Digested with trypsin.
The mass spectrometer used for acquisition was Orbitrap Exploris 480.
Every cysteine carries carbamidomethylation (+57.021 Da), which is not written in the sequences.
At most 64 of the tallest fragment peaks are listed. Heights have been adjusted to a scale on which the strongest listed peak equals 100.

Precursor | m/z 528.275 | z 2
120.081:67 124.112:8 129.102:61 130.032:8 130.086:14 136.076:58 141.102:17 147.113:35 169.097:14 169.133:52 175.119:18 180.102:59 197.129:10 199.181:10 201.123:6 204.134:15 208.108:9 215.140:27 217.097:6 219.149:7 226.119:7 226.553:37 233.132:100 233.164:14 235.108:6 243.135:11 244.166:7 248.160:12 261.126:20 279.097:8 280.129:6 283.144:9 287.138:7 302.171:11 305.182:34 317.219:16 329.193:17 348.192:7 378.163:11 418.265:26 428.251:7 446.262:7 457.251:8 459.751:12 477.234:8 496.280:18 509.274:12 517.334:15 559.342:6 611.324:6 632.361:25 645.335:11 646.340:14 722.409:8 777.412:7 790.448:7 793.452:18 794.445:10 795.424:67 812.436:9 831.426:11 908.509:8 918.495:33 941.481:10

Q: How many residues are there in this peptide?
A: Residue count: 9.

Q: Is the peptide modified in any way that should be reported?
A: Yes. Present: oxidation on M1.

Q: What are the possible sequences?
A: M[Oxidation]IYDVLGTK
Chance of being right: 99%

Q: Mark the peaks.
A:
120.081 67 ?
124.112 8 ?
129.102 61 y1-H2O+
130.032 8 ?
130.086 14 y1-NH3+
136.076 58 Imm-Y
141.102 17 ?
147.113 35 y1+
169.097 14 ?
169.133 52 ?
175.119 18 ?
180.102 59 ?
197.129 10 b2-CH4SO+
199.181 10 ?
201.123 6 y4-NH3++
204.134 15 ?
208.108 9 ?
215.140 27 ?
217.097 6 ?
219.149 7 ?
226.119 7 ?
226.553 37 ?
233.132 100 a2+
233.164 14 ?
235.108 6 ?
243.135 11 ?
244.166 7 ?
248.160 12 y2+
261.126 20 b2+
279.097 8 ?
280.129 6 ?
283.144 9 ?
287.138 7 ?
302.171 11 ?
305.182 34 y3+
317.219 16 ?
329.193 17 ?
348.192 7 ?
378.163 11 int. YDV
418.265 26 y4+
428.251 7 ?
446.262 7 ?
457.251 8 ?
459.751 12 ?
477.234 8 ?
496.280 18 p-CH4SO++
509.274 12 ?
517.334 15 y5+
559.342 6 ?
611.324 6 ?
632.361 25 y6+
645.335 11 ?
646.340 14 ?
722.409 8 ?
777.412 7 y7-H2O+
790.448 7 ?
793.452 18 ?
794.445 10 ?
795.424 67 y7+
812.436 9 ?
831.426 11 ?
908.509 8 y8+
918.495 33 ?
941.481 10 ?

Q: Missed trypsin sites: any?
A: Zero.

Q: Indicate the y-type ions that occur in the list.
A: y1, y2, y3, y4, y5, y6, y7 and y8.

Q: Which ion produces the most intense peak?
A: m/z 233.132 is identified as a2+, representing the first 2 residues (MI), charge 1+, minus CO.